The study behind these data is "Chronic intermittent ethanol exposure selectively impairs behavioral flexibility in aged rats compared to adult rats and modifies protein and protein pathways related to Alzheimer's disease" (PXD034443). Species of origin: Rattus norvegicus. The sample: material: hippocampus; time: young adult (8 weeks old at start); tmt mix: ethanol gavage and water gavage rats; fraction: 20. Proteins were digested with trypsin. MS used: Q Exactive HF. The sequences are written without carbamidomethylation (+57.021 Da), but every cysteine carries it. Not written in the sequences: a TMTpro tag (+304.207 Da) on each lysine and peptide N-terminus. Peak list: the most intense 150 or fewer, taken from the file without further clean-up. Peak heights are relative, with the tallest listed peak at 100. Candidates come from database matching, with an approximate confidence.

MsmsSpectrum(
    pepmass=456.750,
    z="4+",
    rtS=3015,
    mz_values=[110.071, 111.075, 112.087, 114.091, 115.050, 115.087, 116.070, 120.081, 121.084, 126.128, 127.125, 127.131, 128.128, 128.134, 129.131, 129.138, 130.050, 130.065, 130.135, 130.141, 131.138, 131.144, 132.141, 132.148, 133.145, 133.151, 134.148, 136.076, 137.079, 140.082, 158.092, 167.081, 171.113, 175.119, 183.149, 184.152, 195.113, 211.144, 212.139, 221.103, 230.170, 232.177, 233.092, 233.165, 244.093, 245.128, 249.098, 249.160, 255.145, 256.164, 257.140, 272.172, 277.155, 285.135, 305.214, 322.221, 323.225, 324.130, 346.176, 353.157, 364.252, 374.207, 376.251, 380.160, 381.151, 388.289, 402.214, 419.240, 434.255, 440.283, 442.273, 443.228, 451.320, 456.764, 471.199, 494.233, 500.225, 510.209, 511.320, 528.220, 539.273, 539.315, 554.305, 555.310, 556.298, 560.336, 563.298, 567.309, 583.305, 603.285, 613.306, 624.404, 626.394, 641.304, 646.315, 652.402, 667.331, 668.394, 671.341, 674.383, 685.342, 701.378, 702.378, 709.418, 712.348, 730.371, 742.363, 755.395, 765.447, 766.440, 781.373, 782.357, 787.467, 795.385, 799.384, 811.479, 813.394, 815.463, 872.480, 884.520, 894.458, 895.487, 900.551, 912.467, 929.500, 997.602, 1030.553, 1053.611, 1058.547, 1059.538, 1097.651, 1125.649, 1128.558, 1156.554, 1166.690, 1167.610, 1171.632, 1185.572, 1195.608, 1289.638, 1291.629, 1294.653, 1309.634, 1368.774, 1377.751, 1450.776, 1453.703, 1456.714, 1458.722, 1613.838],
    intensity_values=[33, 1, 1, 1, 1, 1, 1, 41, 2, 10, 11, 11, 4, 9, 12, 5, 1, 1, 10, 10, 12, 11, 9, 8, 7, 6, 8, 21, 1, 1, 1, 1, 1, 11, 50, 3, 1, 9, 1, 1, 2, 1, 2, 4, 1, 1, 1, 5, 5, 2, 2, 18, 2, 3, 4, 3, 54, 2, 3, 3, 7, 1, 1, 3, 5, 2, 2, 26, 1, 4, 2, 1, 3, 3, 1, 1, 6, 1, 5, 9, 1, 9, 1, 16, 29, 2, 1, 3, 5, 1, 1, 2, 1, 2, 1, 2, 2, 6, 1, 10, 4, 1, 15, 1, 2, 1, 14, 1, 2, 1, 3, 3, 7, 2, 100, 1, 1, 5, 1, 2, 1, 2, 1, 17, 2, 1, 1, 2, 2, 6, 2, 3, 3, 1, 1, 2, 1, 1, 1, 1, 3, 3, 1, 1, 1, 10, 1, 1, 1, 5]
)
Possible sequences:
  PIYSFIGGEHFPR	99%
Formula: C81[13C]7H127N19[15N]2O21 | Backbone bonds with an ion: 10 of 12 | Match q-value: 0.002 | Termini: one end was not made by the enzyme
Matched peaks: 175.119 -> y1+ | 272.172 -> y2+ | 419.240 -> y3+ | 556.298 -> y4+ | 685.342 -> y5+ | 742.363 -> y6+ | 799.384 -> y7+ | 912.467 -> y8+ | 1059.538 -> y9+ | 1309.634 -> y11+ | 765.447 -> b4+ | 158.092 -> y1-NH3+ | 255.145 -> y2-NH3+ | 402.214 -> y3-NH3+ | 539.273 -> y4-NH3+ | 667.331 -> y5-H2O+ | 781.373 -> y7-H2O+ | 782.357 -> y7-NH3+ | 894.458 -> y8-H2O+ | 1128.558 -> y10-H2O+ | 1291.629 -> y11-H2O+ | 646.315 -> y11-H2O++ | 115.050 -> internal GG | 171.113 -> internal IG | 244.093 -> internal GGE | 245.128 -> internal FP | 249.160 -> internal IY-CO | 257.140 -> internal HF-CO | 277.155 -> internal IY | 285.135 -> internal HF | 324.130 -> internal GEH | 381.151 -> internal GGEH | 471.199 -> internal GEHF | 110.071 -> imm(H) | 112.087 -> imm(R-NH3) | 120.081 -> imm(F) | 136.076 -> imm(Y) | 305.214 -> whole tag | 126.128 -> tag reporter | 127.125 -> tag reporter | 127.131 -> tag reporter | 128.128 -> tag reporter | 128.134 -> tag reporter | 129.131 -> tag reporter | 129.138 -> tag reporter | 130.135 -> tag reporter | 130.141 -> tag reporter | 131.138 -> tag reporter | 131.144 -> tag reporter | 132.141 -> tag reporter | 132.148 -> tag reporter | 133.145 -> tag reporter | 133.151 -> tag reporter | 134.148 -> tag reporter | 111.075 -> imm(H) isotope | 121.084 -> imm(F) isotope | 137.079 -> imm(Y) isotope